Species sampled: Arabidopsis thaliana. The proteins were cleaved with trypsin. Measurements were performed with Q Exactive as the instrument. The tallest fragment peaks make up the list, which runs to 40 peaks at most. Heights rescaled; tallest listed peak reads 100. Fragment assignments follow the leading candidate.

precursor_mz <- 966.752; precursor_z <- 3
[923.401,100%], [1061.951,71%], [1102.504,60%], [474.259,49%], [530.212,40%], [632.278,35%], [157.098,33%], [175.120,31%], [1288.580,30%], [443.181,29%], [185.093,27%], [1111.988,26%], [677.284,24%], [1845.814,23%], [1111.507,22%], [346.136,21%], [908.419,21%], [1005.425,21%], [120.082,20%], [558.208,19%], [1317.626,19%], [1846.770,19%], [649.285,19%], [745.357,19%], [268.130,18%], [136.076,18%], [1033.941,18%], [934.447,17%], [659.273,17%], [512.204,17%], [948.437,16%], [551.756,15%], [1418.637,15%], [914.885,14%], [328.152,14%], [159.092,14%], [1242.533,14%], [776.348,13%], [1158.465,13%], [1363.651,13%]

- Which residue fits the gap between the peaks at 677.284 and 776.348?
  The spacing of 99.064 matches valine (V), whose residue mass is 99.068.

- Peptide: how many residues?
  The peptide has 25 residues.

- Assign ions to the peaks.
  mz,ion
175.120,y1
632.278,y5
745.357,y6
908.419,y7
1102.504,y9
551.756,y9++
1288.580,y10
1845.814,y15
923.401,y15++
1061.951,y18++
1242.533,y21++
185.093,b2
530.212,b5
677.284,b6
776.348,b7
914.885,y15-NH3++
268.130,b3-H2O
512.204,b5-H2O
659.273,b6-H2O
157.098,a2
649.285,a6
328.152,internal PTE
443.181,internal PTED
558.208,internal PSDEE
120.082,immonium F
136.076,immonium Y
159.092,immonium W

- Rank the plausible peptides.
  SPTEDFVGGYPSDEEWHGYINNNDR (prob. 0.99)

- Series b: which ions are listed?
  b2, b5, b6 and b7.

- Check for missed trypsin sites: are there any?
  Count: 0.

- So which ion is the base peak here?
  The peak at m/z 923.401 is y15++: the last 15 residues (PSDEEWHGYINNNDR), charge 2+.